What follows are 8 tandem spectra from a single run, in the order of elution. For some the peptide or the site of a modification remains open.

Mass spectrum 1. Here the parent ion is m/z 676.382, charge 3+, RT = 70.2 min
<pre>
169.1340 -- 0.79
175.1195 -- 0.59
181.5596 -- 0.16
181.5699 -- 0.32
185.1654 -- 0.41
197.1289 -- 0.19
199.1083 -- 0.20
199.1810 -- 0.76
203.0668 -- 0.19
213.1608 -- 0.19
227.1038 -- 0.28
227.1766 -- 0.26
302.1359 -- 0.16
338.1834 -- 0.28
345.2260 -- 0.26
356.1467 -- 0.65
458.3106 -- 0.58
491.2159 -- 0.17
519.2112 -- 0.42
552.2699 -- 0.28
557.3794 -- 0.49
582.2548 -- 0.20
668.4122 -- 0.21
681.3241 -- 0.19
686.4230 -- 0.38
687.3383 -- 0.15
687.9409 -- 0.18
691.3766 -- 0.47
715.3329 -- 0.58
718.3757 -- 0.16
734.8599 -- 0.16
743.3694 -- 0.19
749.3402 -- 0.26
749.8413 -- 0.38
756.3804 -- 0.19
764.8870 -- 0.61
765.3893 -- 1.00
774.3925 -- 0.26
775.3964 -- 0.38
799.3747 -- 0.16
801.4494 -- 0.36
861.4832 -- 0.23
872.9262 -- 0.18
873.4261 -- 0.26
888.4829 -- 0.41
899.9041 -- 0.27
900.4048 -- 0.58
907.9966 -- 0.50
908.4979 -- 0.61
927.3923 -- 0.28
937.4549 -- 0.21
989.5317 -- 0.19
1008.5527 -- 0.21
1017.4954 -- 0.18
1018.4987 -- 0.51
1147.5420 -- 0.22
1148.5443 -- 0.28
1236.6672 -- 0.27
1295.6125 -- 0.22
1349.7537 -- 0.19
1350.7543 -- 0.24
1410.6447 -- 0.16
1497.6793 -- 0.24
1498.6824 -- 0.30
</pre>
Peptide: VLGVATHLDLFK[+42.0106]SQSTLR
Est. probability: 90%
Close rivals: none
From protein: Ribosome biogenesis protein BMS1 (BMS1, Q08965)
Ions assigned: 175.1195 y1+ +R; 691.3766 y6+; 861.4832 y7+ +K[+42.0106]; 1008.5527 y8+ +F; 1236.6672 y10+ +DL; 1349.7537 y11+ +L; 907.9966 y16++; 213.1608 b2+ +VL; 185.1654 a2+; 908.4979 y16++ iso1; 1350.7543 y11+ iso1

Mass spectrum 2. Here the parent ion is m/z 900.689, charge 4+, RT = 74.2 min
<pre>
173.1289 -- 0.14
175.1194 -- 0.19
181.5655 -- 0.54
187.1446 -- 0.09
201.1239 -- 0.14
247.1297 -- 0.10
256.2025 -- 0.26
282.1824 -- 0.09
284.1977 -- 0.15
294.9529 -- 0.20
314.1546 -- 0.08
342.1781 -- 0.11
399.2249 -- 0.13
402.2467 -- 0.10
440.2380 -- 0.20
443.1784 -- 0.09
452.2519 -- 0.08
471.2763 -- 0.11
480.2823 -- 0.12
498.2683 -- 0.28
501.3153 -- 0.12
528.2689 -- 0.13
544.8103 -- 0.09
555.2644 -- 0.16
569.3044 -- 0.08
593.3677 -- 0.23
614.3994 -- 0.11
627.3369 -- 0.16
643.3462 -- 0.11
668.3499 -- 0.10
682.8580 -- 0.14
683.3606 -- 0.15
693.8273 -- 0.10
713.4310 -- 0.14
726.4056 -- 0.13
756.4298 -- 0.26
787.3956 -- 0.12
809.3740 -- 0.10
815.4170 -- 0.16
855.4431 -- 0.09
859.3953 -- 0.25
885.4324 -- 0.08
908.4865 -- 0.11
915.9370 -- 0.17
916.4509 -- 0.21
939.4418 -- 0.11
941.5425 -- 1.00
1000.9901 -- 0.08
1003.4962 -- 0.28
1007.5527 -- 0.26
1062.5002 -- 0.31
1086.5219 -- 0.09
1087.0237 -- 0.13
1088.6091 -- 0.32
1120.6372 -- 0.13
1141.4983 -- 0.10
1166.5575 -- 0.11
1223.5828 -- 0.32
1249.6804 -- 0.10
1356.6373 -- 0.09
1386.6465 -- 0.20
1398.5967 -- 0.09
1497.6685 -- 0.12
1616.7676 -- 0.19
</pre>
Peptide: IPTPAIYPTEDTEGNK[+42.0106]LTTEYGYSTFIDHQR
Est. probability: 99%
Close rivals: none
From protein: DNA replication licensing factor MCM3 (MCM3, P24279)
Ions assigned: 175.1194 y1+ +R; 440.2380 y3+ +HQ; 555.2644 y4+ +D; 668.3499 y5+ +I; 815.4170 y6+ +F; 1003.4962 y8+ +ST; 1166.5575 y9+ +Y; 1223.5828 y10+ +G; 1386.6465 y11+ +Y; 693.8273 y11++; 859.3953 y14++ +TTE; 915.9370 y15++ +L; 1000.9901 y16++ +K[+42.0106]; 1086.5219 y18++ +GN; 480.2823 b5+; 593.3677 b6+ +I; 756.4298 b7+ +Y; 885.4324 b16++; 1497.6685 y12-H2O+; 284.1977 a3+; 282.1824 internal PAI; 342.1781 internal GNK[+42.0106]; 443.1784 internal PTED; 643.3462 internal PTPAIY; 1087.0237 y18++ iso1

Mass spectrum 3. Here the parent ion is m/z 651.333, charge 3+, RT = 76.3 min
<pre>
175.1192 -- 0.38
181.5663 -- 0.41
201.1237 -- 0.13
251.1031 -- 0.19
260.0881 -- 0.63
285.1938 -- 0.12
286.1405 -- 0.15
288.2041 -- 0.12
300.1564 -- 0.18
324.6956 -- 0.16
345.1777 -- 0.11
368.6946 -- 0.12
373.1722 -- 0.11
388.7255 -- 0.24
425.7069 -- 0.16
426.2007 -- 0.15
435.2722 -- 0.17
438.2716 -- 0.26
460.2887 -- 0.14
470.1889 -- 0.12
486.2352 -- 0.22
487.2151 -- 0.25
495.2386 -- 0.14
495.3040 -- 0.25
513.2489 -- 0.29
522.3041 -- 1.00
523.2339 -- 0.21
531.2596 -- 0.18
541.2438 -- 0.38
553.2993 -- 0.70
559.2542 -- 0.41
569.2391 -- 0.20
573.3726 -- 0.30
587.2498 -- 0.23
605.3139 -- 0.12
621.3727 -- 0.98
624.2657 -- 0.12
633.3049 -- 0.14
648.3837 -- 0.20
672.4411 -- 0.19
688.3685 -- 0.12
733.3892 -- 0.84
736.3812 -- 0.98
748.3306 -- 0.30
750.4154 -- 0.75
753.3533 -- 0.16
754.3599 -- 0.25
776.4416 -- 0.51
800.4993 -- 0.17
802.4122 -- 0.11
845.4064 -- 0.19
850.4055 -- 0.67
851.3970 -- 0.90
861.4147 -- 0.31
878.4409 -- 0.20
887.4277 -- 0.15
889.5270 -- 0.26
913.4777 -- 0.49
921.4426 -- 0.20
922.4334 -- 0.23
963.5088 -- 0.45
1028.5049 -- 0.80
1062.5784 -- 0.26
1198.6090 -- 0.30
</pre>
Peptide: SGDLNPGLK[+42.0106]DYEVSFLR
Est. probability: 99%
Close rivals: none
From protein: rRNA processing protein RCL1 (RCL1, Q08096)
Ions assigned: 175.1192 y1+ +R; 288.2041 y2+ +L; 435.2722 y3+ +F; 522.3041 y4+ +S; 621.3727 y5+ +V; 750.4154 y6+ +E; 913.4777 y7+ +Y; 1028.5049 y8+ +D; 1198.6090 y9+ +K[+42.0106]; 733.3892 y12++ +PGL; 260.0881 b3+ +SGD; 373.1722 b4+ +L; 487.2151 b5+ +N; 470.1889 b5-NH3+; 624.2657 b7-NH3+; 345.1777 a4+; 286.1405 internal GDL; 438.2716 internal PGLK[+42.0106]; 553.2993 internal PGLK[+42.0106]D

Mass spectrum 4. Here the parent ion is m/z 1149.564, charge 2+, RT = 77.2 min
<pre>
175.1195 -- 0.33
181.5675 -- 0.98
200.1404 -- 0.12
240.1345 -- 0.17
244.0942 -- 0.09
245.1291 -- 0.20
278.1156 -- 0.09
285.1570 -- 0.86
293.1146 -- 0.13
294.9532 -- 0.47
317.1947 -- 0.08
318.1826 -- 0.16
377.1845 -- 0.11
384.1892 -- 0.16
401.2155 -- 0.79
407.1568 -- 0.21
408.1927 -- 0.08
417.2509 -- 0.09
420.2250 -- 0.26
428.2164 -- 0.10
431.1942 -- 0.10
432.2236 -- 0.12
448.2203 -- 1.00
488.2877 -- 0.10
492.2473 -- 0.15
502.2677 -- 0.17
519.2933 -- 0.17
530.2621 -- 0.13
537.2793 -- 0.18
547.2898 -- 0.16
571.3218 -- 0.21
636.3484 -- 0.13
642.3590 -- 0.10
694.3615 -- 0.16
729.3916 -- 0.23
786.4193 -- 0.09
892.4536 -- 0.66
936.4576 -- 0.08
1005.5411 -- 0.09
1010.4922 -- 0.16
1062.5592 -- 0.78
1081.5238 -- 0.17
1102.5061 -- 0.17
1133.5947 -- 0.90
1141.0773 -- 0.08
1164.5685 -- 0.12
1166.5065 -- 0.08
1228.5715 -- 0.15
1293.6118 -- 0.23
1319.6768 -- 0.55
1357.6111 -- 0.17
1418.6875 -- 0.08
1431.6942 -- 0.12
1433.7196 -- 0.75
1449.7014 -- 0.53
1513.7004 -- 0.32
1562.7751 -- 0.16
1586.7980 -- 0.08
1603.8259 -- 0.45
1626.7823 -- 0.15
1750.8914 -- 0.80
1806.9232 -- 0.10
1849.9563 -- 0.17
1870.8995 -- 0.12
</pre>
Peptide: LAGADPFLGVEM[+15.9949]ASTGEVASFGR
Est. probability: 90%
Close rivals: none
From protein: Carbamoyl phosphate synthase arginine-specific large chain (CPA2, P03965)
Ions assigned: 175.1195 y1+ +R; 537.2793 y5+; 636.3484 y6+ +V; 1010.4922 y10+; 1081.5238 y11+ +A; 1228.5715 y12+ +M[+15.9949]; 1357.6111 y13+ +E; 1513.7004 y15+ +GV; 1626.7823 y16+ +L; 1870.8995 y18+ +PF; 428.2164 b5+; 1164.5685 y12-CH4SO+; 1293.6118 y13-CH4SO+; 1449.7014 y15-CH4SO+

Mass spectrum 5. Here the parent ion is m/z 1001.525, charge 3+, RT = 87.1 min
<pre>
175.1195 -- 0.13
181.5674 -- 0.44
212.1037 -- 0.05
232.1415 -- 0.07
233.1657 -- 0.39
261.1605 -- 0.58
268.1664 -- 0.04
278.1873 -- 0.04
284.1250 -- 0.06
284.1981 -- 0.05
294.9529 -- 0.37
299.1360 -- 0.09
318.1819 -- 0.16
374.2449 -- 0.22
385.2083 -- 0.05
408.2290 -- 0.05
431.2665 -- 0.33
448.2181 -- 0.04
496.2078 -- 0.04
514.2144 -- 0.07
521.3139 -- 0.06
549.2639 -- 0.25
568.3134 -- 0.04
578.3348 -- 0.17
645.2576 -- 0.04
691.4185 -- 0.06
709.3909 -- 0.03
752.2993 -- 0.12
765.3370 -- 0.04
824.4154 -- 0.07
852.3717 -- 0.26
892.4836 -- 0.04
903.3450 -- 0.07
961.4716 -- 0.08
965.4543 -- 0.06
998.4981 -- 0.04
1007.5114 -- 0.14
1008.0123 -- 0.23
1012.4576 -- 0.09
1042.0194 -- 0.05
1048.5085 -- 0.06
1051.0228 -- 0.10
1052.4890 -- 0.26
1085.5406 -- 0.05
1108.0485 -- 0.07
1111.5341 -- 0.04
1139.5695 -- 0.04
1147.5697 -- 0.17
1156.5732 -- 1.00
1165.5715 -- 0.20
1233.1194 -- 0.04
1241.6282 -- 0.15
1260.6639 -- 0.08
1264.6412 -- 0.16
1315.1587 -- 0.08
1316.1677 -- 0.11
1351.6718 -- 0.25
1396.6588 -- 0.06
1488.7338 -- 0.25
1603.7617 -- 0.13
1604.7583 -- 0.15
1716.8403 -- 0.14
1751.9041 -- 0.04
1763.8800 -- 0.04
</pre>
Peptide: LFIFK[+42.0106]PNSPSILDHSVISISTDTGSER
Est. probability: 99%
Close rivals: none
From protein: Dolichyl-diphosphooligosaccharide--protein glycosyltransferase subunit 3 (OST3, P48439)
Ions assigned: 175.1195 y1+ +R; 448.2181 y4+ +GSE; 549.2639 y5+ +T; 765.3370 y7+ +TD; 852.3717 y8+ +S; 965.4543 y9+ +I; 1052.4890 y10+ +S; 1165.5715 y11+ +I; 1264.6412 y12+ +V; 1351.6718 y13+ +S; 1488.7338 y14+ +H; 1603.7617 y15+ +D; 1716.8403 y16+ +L; 1007.5114 y19++ +PSI; 1051.0228 y20++ +S; 1108.0485 y21++ +N; 1156.5732 y22++ +P; 1241.6282 y23++ +K[+42.0106]; 1315.1587 y24++ +F; 261.1605 b2+ +LF; 374.2449 b3+ +I; 521.3139 b4+ +F; 691.4185 b5+ +K[+42.0106]; 1147.5697 y11-H2O+; 998.4981 y19-H2O++; 1042.0194 y20-H2O++; 1233.1194 y23-NH3++; 233.1657 a2+; 212.1037 internal PN; 268.1664 internal K[+42.0106]P; 299.1360 internal PNS; 318.1819 internal FK[+42.0106]; 385.2083 internal SPSI; 408.2290 internal FIF; 431.2665 internal IFK[+42.0106]; 578.3348 internal FIFK[+42.0106]; 1008.0123 y19++ iso1; 1604.7583 y15+ iso1

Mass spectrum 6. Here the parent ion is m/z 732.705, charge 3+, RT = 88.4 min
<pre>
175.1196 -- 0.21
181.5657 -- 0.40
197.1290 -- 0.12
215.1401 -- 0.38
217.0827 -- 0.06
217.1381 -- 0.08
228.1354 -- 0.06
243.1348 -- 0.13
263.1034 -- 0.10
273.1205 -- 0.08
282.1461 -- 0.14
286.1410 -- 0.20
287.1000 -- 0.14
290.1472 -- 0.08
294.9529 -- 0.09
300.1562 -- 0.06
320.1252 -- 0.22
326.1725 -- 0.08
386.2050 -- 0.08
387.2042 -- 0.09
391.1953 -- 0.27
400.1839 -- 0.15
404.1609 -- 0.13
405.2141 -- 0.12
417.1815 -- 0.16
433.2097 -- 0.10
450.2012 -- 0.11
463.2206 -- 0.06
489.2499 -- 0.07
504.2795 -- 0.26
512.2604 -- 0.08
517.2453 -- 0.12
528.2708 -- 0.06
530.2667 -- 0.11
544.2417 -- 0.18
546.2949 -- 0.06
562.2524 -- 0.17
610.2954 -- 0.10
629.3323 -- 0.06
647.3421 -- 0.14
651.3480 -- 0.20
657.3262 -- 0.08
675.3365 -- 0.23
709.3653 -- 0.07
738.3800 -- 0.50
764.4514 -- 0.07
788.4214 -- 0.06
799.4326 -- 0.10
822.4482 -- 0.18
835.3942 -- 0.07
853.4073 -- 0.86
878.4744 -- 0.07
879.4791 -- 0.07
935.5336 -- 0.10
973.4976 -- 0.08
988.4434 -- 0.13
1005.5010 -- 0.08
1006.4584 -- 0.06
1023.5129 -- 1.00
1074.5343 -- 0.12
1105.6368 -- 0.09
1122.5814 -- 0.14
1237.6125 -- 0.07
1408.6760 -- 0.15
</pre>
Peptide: EIFDGIIGNDVK[+42.0106]DSFLTDR
Est. probability: 99%
Close rivals: none
From protein: DNA-directed RNA polymerase I subunit RPA135 (RPA135, P22138)
Ions assigned: 175.1196 y1+ +R; 290.1472 y2+ +D; 391.1953 y3+ +T; 504.2795 y4+ +L; 651.3480 y5+ +F; 738.3800 y6+ +S; 853.4073 y7+ +D; 1023.5129 y8+ +K[+42.0106]; 512.2604 y8++; 1122.5814 y9+ +V; 1237.6125 y10+ +D; 1408.6760 y12+ +GN; 243.1348 b2+ +EI; 562.2524 b5+ +FDG; 675.3365 b6+ +I; 788.4214 b7+ +I; 273.1205 y2-NH3+; 835.3942 y7-H2O+; 1005.5010 y8-H2O+; 544.2417 b5-H2O+; 657.3262 b6-H2O+; 215.1401 a2+; 647.3421 a6+; 217.0827 internal TD; 263.1034 internal FD; 286.1410 internal K[+42.0106]D; 287.1000 internal GND; 320.1252 internal FDG; 400.1839 internal IGND; 433.2097 internal IFDG; 463.2206 internal DSFL

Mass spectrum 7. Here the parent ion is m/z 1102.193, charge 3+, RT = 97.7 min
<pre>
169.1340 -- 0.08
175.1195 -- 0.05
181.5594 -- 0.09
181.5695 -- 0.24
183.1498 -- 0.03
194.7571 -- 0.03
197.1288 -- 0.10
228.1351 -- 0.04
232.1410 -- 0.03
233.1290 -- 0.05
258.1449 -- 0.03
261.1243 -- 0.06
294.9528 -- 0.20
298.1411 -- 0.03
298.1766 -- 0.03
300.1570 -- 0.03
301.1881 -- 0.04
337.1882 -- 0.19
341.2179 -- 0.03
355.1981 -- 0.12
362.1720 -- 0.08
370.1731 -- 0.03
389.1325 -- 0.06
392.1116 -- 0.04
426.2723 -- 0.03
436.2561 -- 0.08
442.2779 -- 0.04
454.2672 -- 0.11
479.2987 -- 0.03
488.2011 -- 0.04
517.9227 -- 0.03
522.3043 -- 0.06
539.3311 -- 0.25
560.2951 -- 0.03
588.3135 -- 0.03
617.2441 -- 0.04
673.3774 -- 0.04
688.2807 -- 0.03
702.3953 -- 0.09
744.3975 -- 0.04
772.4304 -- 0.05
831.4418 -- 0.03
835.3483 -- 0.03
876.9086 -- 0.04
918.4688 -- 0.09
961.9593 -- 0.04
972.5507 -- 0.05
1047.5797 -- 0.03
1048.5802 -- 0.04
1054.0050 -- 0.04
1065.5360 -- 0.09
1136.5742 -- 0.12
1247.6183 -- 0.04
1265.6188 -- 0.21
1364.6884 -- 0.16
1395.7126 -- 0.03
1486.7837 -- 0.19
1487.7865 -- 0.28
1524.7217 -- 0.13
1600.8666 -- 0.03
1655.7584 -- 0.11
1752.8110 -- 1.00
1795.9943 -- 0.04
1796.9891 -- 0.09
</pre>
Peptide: [+42.0106]-M[+15.9949]DSPVLQSAYDPSGQYLC[+57.0215]YVTVALDK[+42.0106]QR
Est. probability: 60%
Close rivals: none
Ions assigned: 175.1195 y1+ +R; 588.3135 y4+ +DK[+42.0106]Q; 772.4304 y6+ +AL; 436.2561 y7++ +V; 972.5507 y8+ +T; 392.1116 b3+ +[+42.0106]-M[+15.9949]DS

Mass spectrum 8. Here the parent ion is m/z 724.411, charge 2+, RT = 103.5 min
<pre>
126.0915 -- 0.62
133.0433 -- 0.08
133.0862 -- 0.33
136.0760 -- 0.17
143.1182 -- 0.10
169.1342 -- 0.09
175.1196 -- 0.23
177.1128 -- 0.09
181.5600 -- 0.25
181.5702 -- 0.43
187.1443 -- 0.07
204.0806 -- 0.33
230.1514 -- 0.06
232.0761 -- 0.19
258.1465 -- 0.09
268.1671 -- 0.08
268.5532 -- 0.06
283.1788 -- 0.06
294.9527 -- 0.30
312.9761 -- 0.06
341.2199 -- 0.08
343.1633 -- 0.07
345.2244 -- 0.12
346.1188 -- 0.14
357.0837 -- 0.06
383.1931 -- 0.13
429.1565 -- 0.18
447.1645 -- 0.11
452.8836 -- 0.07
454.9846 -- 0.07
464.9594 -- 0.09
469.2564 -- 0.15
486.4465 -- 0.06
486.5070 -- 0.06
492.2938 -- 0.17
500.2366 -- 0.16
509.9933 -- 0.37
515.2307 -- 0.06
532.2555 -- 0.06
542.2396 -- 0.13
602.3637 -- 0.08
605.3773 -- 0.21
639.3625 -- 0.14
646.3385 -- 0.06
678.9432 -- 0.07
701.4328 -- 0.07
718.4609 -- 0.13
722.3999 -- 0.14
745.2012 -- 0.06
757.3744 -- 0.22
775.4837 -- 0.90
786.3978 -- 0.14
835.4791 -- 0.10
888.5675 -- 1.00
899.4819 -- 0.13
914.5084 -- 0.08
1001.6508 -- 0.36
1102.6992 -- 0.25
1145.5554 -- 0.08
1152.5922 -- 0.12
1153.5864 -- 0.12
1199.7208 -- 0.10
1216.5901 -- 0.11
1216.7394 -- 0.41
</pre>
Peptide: C[+57.0215]ANTLLGLIFGIR
Est. probability: 99%
Close rivals: none
From protein: Protein NSG1 (NSG1, P38837)
Ions assigned: 175.1196 y1+ +R; 345.2244 y3+ +GI; 492.2938 y4+ +F; 605.3773 y5+ +I; 718.4609 y6+ +L; 775.4837 y7+ +G; 888.5675 y8+ +L; 1001.6508 y9+ +L; 1102.6992 y10+ +T; 1216.7394 y11+ +N; 232.0761 b2+ +C[+57.0215]A; 346.1188 b3+ +N; 447.1645 b4+ +T; 701.4328 y6-NH3+; 1199.7208 y11-NH3+; 429.1565 b4-H2O+; 542.2396 b5-H2O+; 133.0433 a1+; 204.0806 a2+

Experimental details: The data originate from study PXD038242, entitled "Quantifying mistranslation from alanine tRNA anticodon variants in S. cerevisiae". The sample derives from Saccharomyces cerevisiae. Digestion: trypsin. Spectra were acquired by HCD fragmentation; the instrument was Orbitrap Eclipse.